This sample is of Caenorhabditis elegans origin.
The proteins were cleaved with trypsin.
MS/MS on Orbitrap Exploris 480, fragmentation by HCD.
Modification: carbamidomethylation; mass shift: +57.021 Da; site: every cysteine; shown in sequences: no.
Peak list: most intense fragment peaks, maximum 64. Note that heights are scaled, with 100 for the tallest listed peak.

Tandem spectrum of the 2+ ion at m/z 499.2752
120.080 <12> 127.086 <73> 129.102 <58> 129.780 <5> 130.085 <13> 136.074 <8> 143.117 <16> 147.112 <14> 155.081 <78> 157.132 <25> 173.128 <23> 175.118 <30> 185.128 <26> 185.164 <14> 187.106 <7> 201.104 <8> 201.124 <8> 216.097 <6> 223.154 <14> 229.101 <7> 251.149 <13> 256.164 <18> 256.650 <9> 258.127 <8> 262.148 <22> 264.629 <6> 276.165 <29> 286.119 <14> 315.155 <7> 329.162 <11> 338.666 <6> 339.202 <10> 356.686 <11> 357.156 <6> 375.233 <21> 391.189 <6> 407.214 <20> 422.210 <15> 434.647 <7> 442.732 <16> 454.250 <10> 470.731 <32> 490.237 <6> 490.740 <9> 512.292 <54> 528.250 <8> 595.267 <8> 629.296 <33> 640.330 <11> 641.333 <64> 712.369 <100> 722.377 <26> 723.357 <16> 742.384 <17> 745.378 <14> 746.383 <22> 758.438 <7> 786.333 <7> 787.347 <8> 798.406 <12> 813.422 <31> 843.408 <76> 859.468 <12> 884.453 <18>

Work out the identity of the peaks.
175.118 [y1], 276.165 [y2], 391.189 [y3], 528.250 [y4], 264.629 [y4 2+], 629.296 [y5], 315.155 [y5 2+], 742.384 [y6], 813.422 [y7], 407.214 [y7 2+], 884.453 [y8], 442.732 [y8 2+], 185.128 [b2], 256.164 [b3], 722.377 [b7], 157.132 [a2]

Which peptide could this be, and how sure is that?
IAALTHDTR
Match confidence: 99%

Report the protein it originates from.
Choline/carnitine acyltransferase domain-containing protein (cpt-6, Q23066), residues 353 to 361.

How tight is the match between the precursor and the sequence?
With a calculated m/z of 499.2749, the error comes to +0.6 ppm.